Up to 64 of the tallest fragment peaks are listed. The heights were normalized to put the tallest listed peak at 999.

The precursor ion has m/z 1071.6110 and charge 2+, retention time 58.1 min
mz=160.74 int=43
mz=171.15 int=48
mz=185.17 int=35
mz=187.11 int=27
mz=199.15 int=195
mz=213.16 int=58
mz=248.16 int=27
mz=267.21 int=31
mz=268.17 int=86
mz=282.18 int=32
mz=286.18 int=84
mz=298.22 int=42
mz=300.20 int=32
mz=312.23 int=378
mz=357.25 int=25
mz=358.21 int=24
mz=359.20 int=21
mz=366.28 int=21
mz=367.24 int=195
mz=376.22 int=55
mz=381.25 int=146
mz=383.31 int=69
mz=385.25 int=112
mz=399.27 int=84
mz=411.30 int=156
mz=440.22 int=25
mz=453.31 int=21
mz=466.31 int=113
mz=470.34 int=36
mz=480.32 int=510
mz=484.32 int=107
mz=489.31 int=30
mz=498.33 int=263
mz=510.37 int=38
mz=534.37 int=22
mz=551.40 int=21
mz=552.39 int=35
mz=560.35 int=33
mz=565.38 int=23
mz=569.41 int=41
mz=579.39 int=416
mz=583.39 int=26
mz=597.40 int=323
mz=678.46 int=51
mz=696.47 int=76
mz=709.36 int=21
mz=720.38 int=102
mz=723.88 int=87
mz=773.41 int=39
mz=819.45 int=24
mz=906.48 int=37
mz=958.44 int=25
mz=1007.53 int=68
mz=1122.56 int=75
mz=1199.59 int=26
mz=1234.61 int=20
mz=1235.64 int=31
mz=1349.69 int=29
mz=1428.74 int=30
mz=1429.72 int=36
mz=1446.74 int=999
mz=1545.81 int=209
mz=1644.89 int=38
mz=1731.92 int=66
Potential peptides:
* VVLVSVVPNIDTSVC(+57.02)AIQTK: very high
Mods: carbamidomethylation on C15
Elemental formula: C94H164N24O30S
Monoisotopic mass: 2141.1766 Da
Precursor mass error: +14.4 ppm
From protein: Thiol peroxidase (tpx, A0AAW9K8T2)
Neutral mass: 2141.207 Da
Interpreted peaks:
248.16 y(2)
376.22 y(3)
489.31 y(4)
560.35 y(5)
720.38 y(6)
819.45 y(7)
906.48 y(8)
1007.53 y(9)
1122.56 y(10)
1235.64 y(11)
1349.69 y(12)
1446.74 y(13)
723.88 y(13)(2+)
1545.81 y(14)
773.41 y(14)(2+)
1644.89 y(15)
1731.92 y(16)
199.15 b(2)
312.23 b(3)
411.30 b(4)
498.33 b(5)
597.40 b(6)
696.47 b(7)
358.21 y(3)-18
359.20 y(3)-17
1428.74 y(13)-18
1429.72 y(13)-17
480.32 b(5)-18
579.39 b(6)-18
678.46 b(7)-18
171.15 a(2)
383.31 a(4)
470.34 a(5)
569.41 a(6)
185.17 int VL-28
187.11 int VS
213.16 int VL
268.17 int VSV-18
282.18 int LVS-18
286.18 int VSV
300.20 int LVS
385.25 int VSVV
399.27 int VLVS
440.22 int PNID

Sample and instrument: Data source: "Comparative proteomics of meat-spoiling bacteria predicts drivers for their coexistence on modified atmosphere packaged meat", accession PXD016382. The sample: material: bacterial cells; medium: meat simulation medium; time: exponential growth phase. Enzymatic digestion was performed using trypsin. Run on Q Exactive HF-X, fragmented with HCD.